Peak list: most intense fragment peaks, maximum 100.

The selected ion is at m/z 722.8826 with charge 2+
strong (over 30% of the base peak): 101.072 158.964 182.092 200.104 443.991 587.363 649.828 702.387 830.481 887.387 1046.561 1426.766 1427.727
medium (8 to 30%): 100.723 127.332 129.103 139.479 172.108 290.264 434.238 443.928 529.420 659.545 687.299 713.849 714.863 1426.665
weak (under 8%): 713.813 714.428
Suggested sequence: QAAQSEKDAAAARK (fairly confident)
Elemental formula: C58H101N21O22; Precursor mass error: +5.3 ppm; Share of listed intensity explained: 46%; Protein match: P83100 family protein (HMPREF9195_00864, A0AA87NV34); Residues: 295-308; Precursor neutral mass: 1443.751 Da; Order not shown by the fragments: Q1-A2, A3-Q4, S5-E6, A9-R13
Annotated peaks: 587.363 (y6+), 702.387 (y7+), 830.481 (y8+), 1046.561 (y10+), 200.104 (b2+), 649.828 (b13++), 129.103 (y1-H2O+), 182.092 (b2-H2O+), 101.072 (a1+), 172.108 (a2+)

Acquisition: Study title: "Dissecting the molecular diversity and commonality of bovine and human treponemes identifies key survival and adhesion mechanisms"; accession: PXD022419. Experimental condition: organism: Treponema sp. T19; material: cell pellet. The digest was prepared with trypsin. The instrument used was Q Exactive.